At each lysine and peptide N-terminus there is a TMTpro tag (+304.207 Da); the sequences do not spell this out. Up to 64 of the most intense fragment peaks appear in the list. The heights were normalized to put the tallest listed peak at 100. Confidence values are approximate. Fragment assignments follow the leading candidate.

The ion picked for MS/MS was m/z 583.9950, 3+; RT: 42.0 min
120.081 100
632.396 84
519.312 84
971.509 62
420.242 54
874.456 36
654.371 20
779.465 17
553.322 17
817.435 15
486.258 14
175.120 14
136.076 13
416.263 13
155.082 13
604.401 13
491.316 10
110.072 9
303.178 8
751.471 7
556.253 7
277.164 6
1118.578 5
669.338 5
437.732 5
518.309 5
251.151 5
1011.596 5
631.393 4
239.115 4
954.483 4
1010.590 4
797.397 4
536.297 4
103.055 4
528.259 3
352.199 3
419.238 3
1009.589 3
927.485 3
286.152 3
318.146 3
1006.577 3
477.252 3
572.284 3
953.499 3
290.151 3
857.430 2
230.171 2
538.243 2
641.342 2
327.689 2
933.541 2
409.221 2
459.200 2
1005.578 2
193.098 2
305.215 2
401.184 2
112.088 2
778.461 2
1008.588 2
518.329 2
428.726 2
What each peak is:
y1+	175.120
y2+	303.178
y3+	416.263
y4+	553.322
y4++	277.164
y5+	654.371
y5++	327.689
y6+	817.435
y6++	409.221
y7+	874.456
y7++	437.732
y8+	971.509
y8++	486.258
y9+	1118.578
b1+	420.242
b2+	519.312
b3+	632.396
b4+	779.465
b6+	933.541
y2-NH3+	286.152
y4-NH3+	536.297
y7-NH3+	857.430
y7-H2O++	428.726
y8-H2O+	953.499
y8-NH3+	954.483
y8-H2O++	477.252
a2+	491.316
a3+	604.401
a4+	751.471
int. PG	155.082
int. TH	239.115
int. HL	251.151
int. PGY	318.146
int. THL	352.199
int. GYTH	459.200
int. PGYTH	556.253
int. PGYTHL	669.338
imm(H)	110.072
imm(R-NH3)	112.088
imm(F)	120.081
imm(Y)	136.076
tag ion	305.215
Top candidate: DVLFPGYTHLQR - 99%
PTMs: only the fixed ones; Chemical formula: C75[13C]7H125N19[15N]2O21; Share of listed intensity explained: 91%; Protein match: Argininosuccinate lyase (Asl, Q91YI0); Protein positions: 152-163; Organism: Mus musculus; Order not shown by the fragments: none

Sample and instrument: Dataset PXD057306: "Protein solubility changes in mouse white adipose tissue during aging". Taxonomy: Mus musculus. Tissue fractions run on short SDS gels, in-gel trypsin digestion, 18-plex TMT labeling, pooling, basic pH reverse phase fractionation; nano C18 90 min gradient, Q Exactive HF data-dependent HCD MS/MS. Recorded for this sample: run type: fraction series; material: white adipose tissue; fraction: basic pH reverse phase fraction 40. Cleavage enzyme: trypsin. Fragmentation by HCD; spectra measured on Q Exactive HF.